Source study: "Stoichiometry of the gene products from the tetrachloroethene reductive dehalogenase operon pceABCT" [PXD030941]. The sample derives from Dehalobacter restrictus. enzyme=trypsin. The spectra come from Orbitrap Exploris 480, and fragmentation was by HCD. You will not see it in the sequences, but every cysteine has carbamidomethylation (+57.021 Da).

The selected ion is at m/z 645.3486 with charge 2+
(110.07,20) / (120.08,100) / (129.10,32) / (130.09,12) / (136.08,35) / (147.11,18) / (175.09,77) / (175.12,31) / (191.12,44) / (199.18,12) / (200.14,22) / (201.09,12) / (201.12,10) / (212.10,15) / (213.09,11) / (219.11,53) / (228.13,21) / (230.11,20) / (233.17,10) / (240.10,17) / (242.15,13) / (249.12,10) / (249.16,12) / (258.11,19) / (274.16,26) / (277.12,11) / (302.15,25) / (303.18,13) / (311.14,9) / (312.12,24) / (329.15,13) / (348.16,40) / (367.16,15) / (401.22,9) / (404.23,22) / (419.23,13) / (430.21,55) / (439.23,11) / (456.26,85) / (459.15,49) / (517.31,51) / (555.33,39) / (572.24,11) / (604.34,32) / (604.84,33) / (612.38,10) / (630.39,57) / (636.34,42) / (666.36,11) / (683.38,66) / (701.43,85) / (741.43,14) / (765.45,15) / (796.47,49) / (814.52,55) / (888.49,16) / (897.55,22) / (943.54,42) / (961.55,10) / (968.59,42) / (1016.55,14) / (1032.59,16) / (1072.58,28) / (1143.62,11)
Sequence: QEAM[+15.9949]LAILTGAR
Confidence: 99%
Modified residues: oxidation on M4; Formula: C54H96N16O18S; Monoisotopic mass: 1288.6809 Da; Error: +1.3 ppm; Share of listed intensity explained: 37%; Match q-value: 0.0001; Protein: Nicotinate-nucleotide--dimethylbenzimidazole phosphoribosyltransferase (cobT, A0A857DIK5); Position in protein: 167-178; Measured neutral mass: 1288.683 Da
Fragment assignments: 175.12 y_1 +R | 303.18 y_3 +GA | 404.23 y_4 +T | 517.31 y_5 +L | 630.39 y_6 +I | 701.43 y_7 +A | 814.52 y_8 +L | 961.55 y_9 +M[+15.9949] | 1032.59 y_10 +A | 258.11 b_2 +QE | 329.15 b_3 +A | 612.38 y_6-H2O | 897.55 y_9-CH4SO | 943.54 y_9-H2O | 968.59 y_10-CH4SO | 1143.62 y_11-H2O | 240.10 b_2-H2O | 311.14 b_3-H2O | 312.12 b_3-NH3 | 459.15 b_4-NH3 | 572.24 b_5-NH3 | 230.11 a_2 | 636.34 precursor-H2O^2